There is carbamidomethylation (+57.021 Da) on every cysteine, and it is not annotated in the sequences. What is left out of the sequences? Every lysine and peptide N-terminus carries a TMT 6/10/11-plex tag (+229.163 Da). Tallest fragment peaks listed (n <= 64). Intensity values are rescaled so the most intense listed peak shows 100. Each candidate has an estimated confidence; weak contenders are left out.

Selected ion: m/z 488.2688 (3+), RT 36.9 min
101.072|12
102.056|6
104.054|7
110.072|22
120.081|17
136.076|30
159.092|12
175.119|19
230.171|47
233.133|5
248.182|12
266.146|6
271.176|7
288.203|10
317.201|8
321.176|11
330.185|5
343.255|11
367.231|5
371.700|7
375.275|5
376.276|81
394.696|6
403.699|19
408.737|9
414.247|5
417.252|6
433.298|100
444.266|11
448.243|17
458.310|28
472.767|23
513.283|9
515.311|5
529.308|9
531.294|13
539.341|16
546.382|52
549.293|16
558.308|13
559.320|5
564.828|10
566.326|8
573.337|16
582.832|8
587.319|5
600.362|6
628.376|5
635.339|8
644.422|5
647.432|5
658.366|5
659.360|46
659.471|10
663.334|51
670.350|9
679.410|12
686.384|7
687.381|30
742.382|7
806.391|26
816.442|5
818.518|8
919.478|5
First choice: SMTNINDGLLR
Match confidence: 99%
PTMs: only the fixed ones
Precursor mass error: +2.3 ppm
Explained intensity: 27%
Cleavages seen: 9 of 10
Precursor neutral mass: 1461.785 Da
Fragment assignments:
175.12 y1
288.20 y2
458.31 y4
573.34 y5
687.38 y6
317.20 b1
448.24 b2
549.29 b3
663.33 b4
271.18 y2-NH3
670.35 y6-NH3
635.34 a4
104.05 imm(M)
230.17 whole tag
Probably mixed in: DVSQM[Oxidation]LLGK/3 at m/z 488.96, with y1 376.28, y2 433.30, b2 444.27, b3 531.29, y3 546.38, b4 659.36, b5 806.39, b6 919.48

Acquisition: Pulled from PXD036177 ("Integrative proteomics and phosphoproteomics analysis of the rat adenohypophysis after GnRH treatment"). The material is from Rattus norvegicus. Conditions of this sample: material: adenohypophysis; multiplexed conditions: negative control and GnRH (gonadorelin) treated. Proteins were digested with trypsin. The spectra come from Q Exactive HF, and fragmentation was by HCD.